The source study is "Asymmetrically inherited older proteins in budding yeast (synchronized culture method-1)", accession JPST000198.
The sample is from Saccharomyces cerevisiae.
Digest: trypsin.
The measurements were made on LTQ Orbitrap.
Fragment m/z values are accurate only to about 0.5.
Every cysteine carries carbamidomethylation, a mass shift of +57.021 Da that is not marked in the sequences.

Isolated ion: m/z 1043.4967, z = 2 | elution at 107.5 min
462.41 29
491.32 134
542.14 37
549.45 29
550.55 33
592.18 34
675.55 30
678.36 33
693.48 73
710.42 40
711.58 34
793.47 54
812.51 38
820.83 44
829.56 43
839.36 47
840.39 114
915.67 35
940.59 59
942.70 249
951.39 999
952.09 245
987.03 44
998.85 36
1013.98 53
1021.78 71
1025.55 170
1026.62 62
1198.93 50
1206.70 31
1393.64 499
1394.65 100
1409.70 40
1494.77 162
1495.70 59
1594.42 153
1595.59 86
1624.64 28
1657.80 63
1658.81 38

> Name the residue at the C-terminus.
R, that is, arginine.

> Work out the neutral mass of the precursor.
2084.979 Da, calculated as (m/z − 1.00728) × 2.

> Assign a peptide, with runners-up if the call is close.
1. LAPFYTPLQDFDESWTR | 99%

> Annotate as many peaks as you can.
m/z 462.41: y3
m/z 549.45: y4
m/z 675.55: b6-H2O
m/z 678.36: y5
m/z 693.48: b6
m/z 793.47: y6
m/z 829.56: y13^2
m/z 940.59: y7
m/z 942.70: y15-H2O^2
m/z 951.39: y15^2
m/z 987.03: y16^2
m/z 1393.64: y11
m/z 1394.65: y11 M+1
m/z 1494.77: y12
m/z 1495.70: y12 M+1
m/z 1657.80: y13
m/z 1658.81: y13 M+1